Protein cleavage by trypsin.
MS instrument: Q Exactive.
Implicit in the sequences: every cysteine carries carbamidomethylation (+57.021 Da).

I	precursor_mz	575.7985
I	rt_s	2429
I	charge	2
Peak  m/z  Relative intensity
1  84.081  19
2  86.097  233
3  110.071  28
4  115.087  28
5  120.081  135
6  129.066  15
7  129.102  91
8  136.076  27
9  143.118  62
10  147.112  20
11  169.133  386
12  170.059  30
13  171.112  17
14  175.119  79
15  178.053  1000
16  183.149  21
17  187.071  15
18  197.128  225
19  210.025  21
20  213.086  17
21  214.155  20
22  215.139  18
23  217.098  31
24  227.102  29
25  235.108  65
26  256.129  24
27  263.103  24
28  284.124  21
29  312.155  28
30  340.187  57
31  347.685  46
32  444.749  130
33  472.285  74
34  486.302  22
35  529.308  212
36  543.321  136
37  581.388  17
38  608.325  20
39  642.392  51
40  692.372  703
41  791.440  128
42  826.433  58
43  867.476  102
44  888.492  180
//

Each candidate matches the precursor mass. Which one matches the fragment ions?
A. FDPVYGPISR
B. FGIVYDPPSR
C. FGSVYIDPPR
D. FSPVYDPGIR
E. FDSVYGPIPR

A

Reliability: 0.99
Fragment annotation:
  86.097 L/I immonium
  120.081 F immonium
  136.076 Y immonium
  169.133 int PV-CO
  175.119 y_1
  197.128 int PV
  213.086 int DP
  235.108 a_2
  263.103 b_2
  312.155 int DPV
  444.749 y_8++
  472.285 y_4
  529.308 y_5
  692.372 y_6
  791.440 y_7
  888.492 y_8